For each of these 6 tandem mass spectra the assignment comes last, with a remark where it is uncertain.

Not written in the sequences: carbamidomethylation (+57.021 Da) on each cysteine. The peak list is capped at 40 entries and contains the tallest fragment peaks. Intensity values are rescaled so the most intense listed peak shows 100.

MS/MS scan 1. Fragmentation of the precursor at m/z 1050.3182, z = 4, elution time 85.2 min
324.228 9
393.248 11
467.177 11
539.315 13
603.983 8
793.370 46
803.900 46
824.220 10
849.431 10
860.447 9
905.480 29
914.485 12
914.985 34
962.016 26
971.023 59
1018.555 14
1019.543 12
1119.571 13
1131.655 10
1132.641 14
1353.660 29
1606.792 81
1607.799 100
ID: QPEELNVPVIGGHSGVTILPLLSQIPGVSFTDQEVADLTK [low]
Explained peaks: {"y10": 1119.571, "y12": 1353.660, "y15": 1606.792, "y15^2": 803.900, "y16^2": 860.447, "b18^2": 914.485, "b19^2": 971.023, "b20^2": 1019.543, "b22^2": 1132.641, "b4-17": 467.177, "b7-17": 793.370, "b17-17^2": 849.431, "b18-18^2": 905.480, "b19-18^2": 962.016, "internal-ILP": 324.228, "internal-PLLSQ": 539.315, "y15 13C": 1607.799}

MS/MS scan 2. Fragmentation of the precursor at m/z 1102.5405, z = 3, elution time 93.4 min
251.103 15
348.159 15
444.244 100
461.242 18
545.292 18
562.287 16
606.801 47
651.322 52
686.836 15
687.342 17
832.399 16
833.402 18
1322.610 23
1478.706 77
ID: TVM(ox)ITGDNPLTAAAIAAEAGVDDFLSEATPEAK [high]
Explained peaks: {"y4": 444.244, "y5": 545.292, "y8": 832.399, "y12": 1322.610, "y14": 1478.706, "b3": 348.159, "b4": 461.242, "b5": 562.287}

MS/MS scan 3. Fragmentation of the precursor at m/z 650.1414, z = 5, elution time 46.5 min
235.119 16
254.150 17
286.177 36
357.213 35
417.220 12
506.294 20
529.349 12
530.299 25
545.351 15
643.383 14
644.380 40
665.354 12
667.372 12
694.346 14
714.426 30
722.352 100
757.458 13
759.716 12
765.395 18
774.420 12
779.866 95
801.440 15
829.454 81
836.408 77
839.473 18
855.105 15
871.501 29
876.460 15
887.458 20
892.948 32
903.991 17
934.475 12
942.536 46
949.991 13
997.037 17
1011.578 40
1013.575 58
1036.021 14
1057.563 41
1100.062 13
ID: TIASLTPHLDKGDILIDGGNTYYQDTIRR [high]
Explained peaks: {"y4": 545.351, "y12^2": 722.352, "y13^2": 779.866, "y14^2": 836.408, "y15^2": 892.948, "y22^3": 855.105, "y23^3": 887.458, "b3": 286.177, "y7-17": 934.475, "internal-LDK": 357.213}

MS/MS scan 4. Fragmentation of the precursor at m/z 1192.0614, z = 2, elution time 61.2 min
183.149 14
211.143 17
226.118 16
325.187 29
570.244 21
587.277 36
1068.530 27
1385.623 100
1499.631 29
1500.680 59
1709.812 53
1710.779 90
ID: IMGSVGEPINPEAWEWYYNK [low]
Explained peaks: {"y4": 587.277, "y10": 1385.623, "y11": 1499.631, "y13": 1709.812, "internal-PI-28": 183.149, "internal-PI": 211.143, "internal-PIN": 325.187}

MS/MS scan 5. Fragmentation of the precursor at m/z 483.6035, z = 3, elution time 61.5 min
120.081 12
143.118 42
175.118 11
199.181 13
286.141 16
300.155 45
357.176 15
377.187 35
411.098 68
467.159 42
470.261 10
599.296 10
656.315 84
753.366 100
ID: GLDAILIPGGFGYR [very high]
Explained peaks: {"y1": 175.118, "y5": 599.296, "y5^2": 300.155, "y6": 656.315, "y7": 753.366, "y7^2": 377.187, "b3": 286.141, "b4": 357.176, "b5": 470.261, "a2": 143.118, "immonium F": 120.081}

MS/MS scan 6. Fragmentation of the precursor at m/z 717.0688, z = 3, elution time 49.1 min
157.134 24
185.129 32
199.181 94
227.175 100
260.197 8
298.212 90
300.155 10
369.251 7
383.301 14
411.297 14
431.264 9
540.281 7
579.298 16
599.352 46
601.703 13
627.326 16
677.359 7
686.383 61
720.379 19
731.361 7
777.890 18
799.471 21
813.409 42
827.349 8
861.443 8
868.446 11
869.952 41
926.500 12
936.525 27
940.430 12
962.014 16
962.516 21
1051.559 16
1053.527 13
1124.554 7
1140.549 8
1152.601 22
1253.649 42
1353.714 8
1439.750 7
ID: ILAILADSVTTDHISPAGNIK [very high]
Explained peaks: {"y2": 260.197, "y4": 431.264, "y6": 599.352, "y7": 686.383, "y8": 799.471, "y9": 936.525, "y10": 1051.559, "y11": 1152.601, "y12": 1253.649, "y12^2": 627.326, "y14": 1439.750, "y14^2": 720.379, "y15^2": 777.890, "y16^2": 813.409, "y17^2": 869.952, "y18^2": 926.500, "y19^2": 962.014, "b2": 227.175, "b3": 298.212, "b4": 411.297, "y17-17^2": 861.443, "a2": 199.181, "a4": 383.301, "internal-LA-28": 157.134, "internal-LA": 185.129, "internal-LAD": 300.155, "internal-AILA": 369.251, "y19^2 13C": 962.516}

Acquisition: enzyme=trypsin. Fragmentation was carried out by HCD, with Q Exactive HF as the instrument.